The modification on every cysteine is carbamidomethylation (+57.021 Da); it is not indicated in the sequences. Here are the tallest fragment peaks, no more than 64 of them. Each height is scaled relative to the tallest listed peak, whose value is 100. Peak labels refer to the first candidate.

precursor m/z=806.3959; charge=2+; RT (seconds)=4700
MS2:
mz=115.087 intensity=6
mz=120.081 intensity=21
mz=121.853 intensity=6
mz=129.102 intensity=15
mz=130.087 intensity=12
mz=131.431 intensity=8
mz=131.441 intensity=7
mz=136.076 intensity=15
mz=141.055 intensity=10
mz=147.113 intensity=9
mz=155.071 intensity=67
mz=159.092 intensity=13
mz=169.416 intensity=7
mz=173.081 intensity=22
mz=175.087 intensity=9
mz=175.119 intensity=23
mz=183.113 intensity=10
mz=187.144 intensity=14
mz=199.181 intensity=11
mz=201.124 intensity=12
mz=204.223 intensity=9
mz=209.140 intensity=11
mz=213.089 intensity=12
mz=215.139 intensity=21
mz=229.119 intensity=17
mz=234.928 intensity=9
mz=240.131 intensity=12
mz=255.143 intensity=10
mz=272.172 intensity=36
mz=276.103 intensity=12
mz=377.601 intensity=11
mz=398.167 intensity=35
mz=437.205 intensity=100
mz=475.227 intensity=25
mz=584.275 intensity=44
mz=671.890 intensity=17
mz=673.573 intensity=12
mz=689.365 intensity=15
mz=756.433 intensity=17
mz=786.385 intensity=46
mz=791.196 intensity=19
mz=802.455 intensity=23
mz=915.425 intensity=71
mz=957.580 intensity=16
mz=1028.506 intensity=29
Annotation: 175.119 (y1), 272.172 (y2), 786.385 (y7), 915.425 (y8), 1028.506 (y9), 437.205 (b4), 584.275 (b5), 255.143 (y2-NH3), 201.124 (int. LD-CO), 229.119 (int. LD), 120.081 (Imm-F)
Best match: (-17.03)-QPLDFIEGNQNTPR - highly likely, 90%
Modified residues: cyclisation to pyroglutamate on the N-terminus | Molecular formula: C70H106N20O24 | Mass error: +5.2 ppm | Bonds covered: 6 of 13 | Protein's organism: Mus musculus | Measured neutral mass: 1610.777 Da

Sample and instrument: Material from Mus musculus was analysed. Experimental condition: material: brain tryptic digest; dose: 100 ng peptide injected. Digestion was done with trypsin. Spectra were recorded on Q Exactive using HCD fragmentation.